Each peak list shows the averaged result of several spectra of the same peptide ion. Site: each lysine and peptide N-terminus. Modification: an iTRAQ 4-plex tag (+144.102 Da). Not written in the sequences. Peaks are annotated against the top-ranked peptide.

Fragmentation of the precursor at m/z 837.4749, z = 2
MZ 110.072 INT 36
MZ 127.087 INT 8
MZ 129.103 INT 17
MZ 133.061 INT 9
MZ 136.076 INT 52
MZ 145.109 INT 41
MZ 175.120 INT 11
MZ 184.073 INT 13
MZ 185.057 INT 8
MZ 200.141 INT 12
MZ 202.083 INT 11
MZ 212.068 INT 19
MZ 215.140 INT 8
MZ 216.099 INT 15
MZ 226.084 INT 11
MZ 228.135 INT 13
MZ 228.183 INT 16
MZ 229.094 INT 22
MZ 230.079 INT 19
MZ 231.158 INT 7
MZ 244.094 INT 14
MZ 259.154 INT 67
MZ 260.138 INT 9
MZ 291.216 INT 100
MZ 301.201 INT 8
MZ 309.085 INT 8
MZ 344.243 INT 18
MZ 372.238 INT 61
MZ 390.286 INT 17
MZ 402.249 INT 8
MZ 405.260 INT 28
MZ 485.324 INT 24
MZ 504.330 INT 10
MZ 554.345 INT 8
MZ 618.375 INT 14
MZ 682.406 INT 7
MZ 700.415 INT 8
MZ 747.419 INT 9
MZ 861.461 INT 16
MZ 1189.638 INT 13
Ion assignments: 291.216 y1, 259.154 b1, 372.238 b2, 145.109 intact tag, 485.324 b3, 229.094 int. NN, 344.243 a2, 390.286 y2, 861.461 y6, 216.099 int. SQ, 618.375 y4, 244.094 int. NE, 1189.638 y9, 228.135 int. IN, 200.141 int. IN-CO, 226.084 int. NE-H2O, 504.330 y3, 747.419 y5, 700.415 b5, 554.345 b4-H2O, 231.158 a1, 682.406 b5-H2O
Putative peptide: NIISQINENNVK
Certainty: 0.99
Elemental formula: C66[13C]6H124N20[15N]2O23; Share of listed intensity explained: 64%; Bond coverage: 10 of 11; Order not fixed by the main ion series: S4-Q5

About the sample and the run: Source species: Plasmodium falciparum. MS2 fragmentation method: HCD.